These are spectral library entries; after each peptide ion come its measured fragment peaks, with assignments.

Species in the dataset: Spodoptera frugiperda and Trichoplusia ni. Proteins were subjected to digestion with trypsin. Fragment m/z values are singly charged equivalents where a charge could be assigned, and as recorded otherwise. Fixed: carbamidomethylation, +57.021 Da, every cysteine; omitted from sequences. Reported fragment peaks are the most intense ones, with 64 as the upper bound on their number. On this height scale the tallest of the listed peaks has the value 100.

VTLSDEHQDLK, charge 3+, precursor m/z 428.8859
128.107:8
129.102:7 (y1-18)
130.087:5 (y1-17)
138.092:2
147.113:11 (y1)
149.045:6
155.118:1
167.056:9
169.134:2
173.129:17 (a2)
183.113:2 (b2-18)
187.144:34
197.129:2
201.124:8 (b2)
203.067:1
215.139:6
225.043:3
242.186:2 (y2-18)
249.099:2
260.197:22 (y2)
266.125:2
267.108:2
324.986:2
341.018:6
342.998:3
359.029:100
375.226:2 (y3)
381.152:5 (int(HQD))
382.138:1 (int(DEH))
441.174:2
469.169:5 (int(SDEH))
485.274:2 (y4-18)
492.182:4
503.283:6 (y4)
510.194:6 (int(DEHQ))
554.258:1
582.251:2
597.226:6
623.281:1
625.221:6
640.344:10 (y5)
683.303:1
694.241:2
695.230:1
710.310:2
712.254:21
738.304:2
751.372:5 (y6-18)
769.384:9 (y6)
797.341:2
807.328:2
808.321:2
825.339:20
843.351:2
884.413:14 (y7)
908.374:2
926.384:7
936.385:2
938.415:1
953.435:5 (y8-18)
954.426:3 (y8-17)
971.444:58 (y8)
1084.529:8 (y9)
1185.579:2 (y10)
P(correct): 99%

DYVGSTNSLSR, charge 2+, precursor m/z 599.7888
129.102:8 (int(VG-28))
130.143:1
136.075:6 (imm. Y)
141.418:1
147.113:1
157.098:1 (int(VG))
175.119:2 (y1)
178.234:7
184.170:7
239.078:1
251.103:57 (a2)
262.152:2 (y2)
279.098:30 (b2)
292.166:2
298.202:7
414.767:2
435.945:2
451.746:2
455.230:2
462.272:2 (y4)
524.229:17
546.244:13
546.754:2
568.260:3
576.312:7 (y5)
578.244:2
677.356:8 (y6)
727.383:2
745.375:10
764.386:11 (y7)
803.392:6
821.413:100 (y8)
908.438:9
920.479:34 (y9)
1161.550:2
P(correct): 99%

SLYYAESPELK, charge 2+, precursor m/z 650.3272
129.102:2 (y1-18)
130.086:1 (y1-17)
136.076:82 (imm. Y)
147.113:4 (y1)
173.129:70 (a2)
185.093:1 (int(SP))
201.124:33 (b2)
207.113:2 (int(YA-28))
227.103:6 (int(PE))
235.107:2 (int(YA))
239.095:1
242.187:2 (y2-18)
249.160:2 (int(LY-28))
260.197:14 (y2)
277.154:2 (int(LY))
288.120:2 (int(AES))
296.124:1 (int(ESP-18))
299.139:37 (int(YY-28))
314.136:5 (int(ESP))
319.165:7
327.135:11 (int(YY))
340.187:8 (int(PEL))
346.176:2 (b3-18)
359.029:3
364.188:19 (b3)
371.229:1 (y3-18)
389.238:1 (y3)
398.171:3 (int(YYA))
399.224:1
417.213:1
425.170:1
427.222:2 (int(SPEL))
429.089:2
443.179:2 (int(ESPE))
451.184:2 (int(YAES))
468.280:2 (y4-18)
486.293:42 (y4)
499.257:1 (a4)
514.214:3
527.254:2 (b4)
555.318:3 (y5-18)
573.325:33 (y5)
599.301:1
614.250:1
627.297:3
677.278:3
684.356:7 (y6-18)
702.368:31 (y6)
755.398:3 (y7-18)
772.359:1
773.405:100 (y7)
790.360:4
840.347:1
918.457:5 (y8-18)
936.468:100 (y8)
953.429:3
1081.518:3 (y9-18)
1099.532:63 (y9)
P(correct): 99%

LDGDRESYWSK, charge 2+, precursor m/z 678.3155
129.103:9 (y1-18)
130.065:7
130.087:6 (y1-17)
136.076:2 (imm. Y)
147.113:12 (y1)
159.092:17 (imm. W)
178.233:1
187.086:2
199.109:1
201.124:2 (a2)
216.134:5 (y2-18)
229.119:2 (b2)
234.145:23 (y2)
420.224:7 (y3)
557.264:1 (b5)
604.781:1
605.263:1 (b10^2)
680.301:2
708.295:3
773.344:6 (b7)
799.363:1 (y6)
866.384:3
894.374:6
906.397:2
908.411:16 (a8)
918.394:2 (b8-18)
935.420:1
936.406:34 (b8)
953.415:2
955.463:4 (y7)
981.401:3
993.417:1
999.419:1
1062.449:2
1077.480:1
1080.463:5
1094.490:29 (a9)
1104.482:1 (b9-18)
1109.495:2 (y9-18)
1122.488:30 (b9)
1127.512:34 (y9)
1179.498:2
1181.521:7 (a10)
1191.506:5 (b10-18)
1209.521:15 (b10)
1227.528:10
1242.537:11 (y10)
1276.603:3
1337.612:11
1355.622:100 (prec)
P(correct): 99%

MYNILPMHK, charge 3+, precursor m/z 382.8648
129.102:11 (y1-18)
130.086:5 (y1-17)
136.076:29 (imm. Y)
138.066:2
147.113:8 (y1)
147.414:4
147.421:1
149.075:2
153.103:2
156.077:15
166.062:2
175.120:4
183.113:5
200.140:22 (int(NI-28))
201.105:2
201.124:2
211.142:1 (int(LP))
222.095:6
228.135:5 (int(NI))
233.092:6
239.112:2
241.112:2 (int(MH-28))
243.080:1
246.182:2
247.628:6
248.152:2
256.636:5 (y4^2)
266.161:30 (y2-18)
267.117:50 (a2)
269.106:16 (int(MH))
278.114:37 (int(YN))
284.172:60 (y2)
295.111:43 (b2)
297.103:9
337.092:1
338.160:1
346.177:5
361.153:8
364.135:2
366.160:29 (int(PMH))
373.191:2
381.160:2 (a3)
391.200:5 (int(YNI))
397.201:2 (y3-18)
409.154:100 (b3)
415.212:14 (y3)
421.246:1
422.243:2
425.195:9
474.235:5
477.214:5
494.250:17
506.333:2
512.266:81 (y4)
522.239:6 (b4)
532.726:1
534.330:2
535.331:7
617.370:2
625.350:11 (y5)
634.399:2
649.356:2
650.356:15
738.426:1 (y6)
P(correct): 99%

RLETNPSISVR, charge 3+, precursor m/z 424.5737
120.081:8
129.102:58
130.086:18
147.113:42
147.393:29
147.416:28
147.430:7
147.444:7
173.128:6
175.119:38 (y1)
179.303:7
180.102:100
183.150:8
185.092:9
186.124:8
187.108:48
204.135:70
263.070:10
270.192:10 (b2)
329.701:9 (y6^2)
361.219:40 (y3)
369.864:16
398.719:13
399.232:16 (b3)
428.249:9
438.740:8
456.236:13
456.729:12
474.302:36 (y4)
482.274:17 (b4-18)
500.286:17 (b4)
505.271:14
505.765:9
546.784:29
561.338:56 (y5)
571.319:16
586.328:17 (a5)
597.302:13 (b5-17)
614.326:64 (b5)
635.316:10
658.389:29 (y6)
693.326:9
994.506:31
P(correct): 99%